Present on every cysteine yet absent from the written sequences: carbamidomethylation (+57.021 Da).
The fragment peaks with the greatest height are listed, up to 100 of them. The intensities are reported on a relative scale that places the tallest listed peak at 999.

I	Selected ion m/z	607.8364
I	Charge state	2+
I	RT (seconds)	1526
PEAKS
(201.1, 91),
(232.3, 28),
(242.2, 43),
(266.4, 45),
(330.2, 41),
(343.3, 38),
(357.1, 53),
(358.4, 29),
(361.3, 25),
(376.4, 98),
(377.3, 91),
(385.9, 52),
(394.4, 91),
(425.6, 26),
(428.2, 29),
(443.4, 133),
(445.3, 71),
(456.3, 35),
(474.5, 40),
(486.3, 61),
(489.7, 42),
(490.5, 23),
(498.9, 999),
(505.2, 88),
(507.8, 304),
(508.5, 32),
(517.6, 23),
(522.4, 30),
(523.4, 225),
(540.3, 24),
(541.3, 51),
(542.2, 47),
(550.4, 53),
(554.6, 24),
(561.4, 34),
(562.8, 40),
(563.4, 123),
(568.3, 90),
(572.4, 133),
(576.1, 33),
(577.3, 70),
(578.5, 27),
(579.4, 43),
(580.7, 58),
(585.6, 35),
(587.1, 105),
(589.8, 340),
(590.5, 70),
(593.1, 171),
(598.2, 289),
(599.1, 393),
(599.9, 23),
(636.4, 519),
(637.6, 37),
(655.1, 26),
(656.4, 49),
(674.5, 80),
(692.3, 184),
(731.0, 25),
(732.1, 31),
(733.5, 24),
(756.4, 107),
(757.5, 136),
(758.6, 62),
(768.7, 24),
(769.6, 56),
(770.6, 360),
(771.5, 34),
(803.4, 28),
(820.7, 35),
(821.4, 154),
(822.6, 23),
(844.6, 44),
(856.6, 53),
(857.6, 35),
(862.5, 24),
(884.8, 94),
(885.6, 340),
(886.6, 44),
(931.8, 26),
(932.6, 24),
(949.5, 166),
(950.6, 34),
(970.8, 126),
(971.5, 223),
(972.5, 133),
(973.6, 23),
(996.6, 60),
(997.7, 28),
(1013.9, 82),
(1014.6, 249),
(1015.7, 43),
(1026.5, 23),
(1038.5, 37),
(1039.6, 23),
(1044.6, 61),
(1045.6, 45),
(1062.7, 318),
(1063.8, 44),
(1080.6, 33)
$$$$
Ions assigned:
y2 +IK(+6.02): 266.4
y3 +Q: 394.4
y4 +E: 523.4
y5 +L: 636.4
y6 +K(+6.02): 770.6
y7 +D: 885.6
y7²⁺: 443.4
y8 +E: 1014.6
y8²⁺: 507.8
y9²⁺ +E: 572.4
b2 +AE: 201.1
b3 +E: 330.2
b4 +D: 445.3
b5 +K(+6.02): 579.4
b6 +L: 692.3
b7 +E: 821.4
b8 +Q: 949.5
b9 +I: 1062.7
y3-H2O: 376.4
y8-H2O: 996.6
y8-H2O²⁺: 498.9
y9-H2O²⁺: 563.4
b7-H2O: 803.4
b9-H2O: 1044.6
precursor-H2O²⁺: 599.1
y5 isotope: 637.6
y6 isotope: 771.5
b7 isotope: 822.6
y7 isotope: 886.6
b8 isotope: 950.6
y8-H2O isotope: 997.7
y8 isotope: 1015.7
b9 isotope: 1063.8
Leading candidate: AEEDK(+6.02)LEQIK(+6.02), confident
Modified residues: a heavy SILAC label on K5 and a heavy SILAC label on K10
Calculated monoisotopic mass: 1213.6593 Da
Precursor error: -0.9 ppm
Share of listed intensity explained: 58%
Backbone bonds with an ion: 9 of 9
Source protein: Prolyl 4-hydroxylase subunit alpha-1 (P4ha1, Q60715)
Organism: Mus musculus
Observed mass: 1213.658 Da

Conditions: In terms of species, the sample is from Mus musculus. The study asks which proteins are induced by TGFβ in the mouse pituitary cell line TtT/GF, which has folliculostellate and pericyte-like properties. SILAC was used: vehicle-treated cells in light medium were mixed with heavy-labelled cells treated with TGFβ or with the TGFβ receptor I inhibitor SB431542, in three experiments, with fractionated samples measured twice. Sample details: strain: TtT/GF; material: cultured cells; silac mix: vehicle (light) and SB431542 TGFβ receptor I inhibitor (heavy); fraction: fraction 4. Peptides were generated by digestion with trypsin. The spectra were recorded on LTQ Orbitrap. Expect fragment mass errors of up to 0.5 m/z.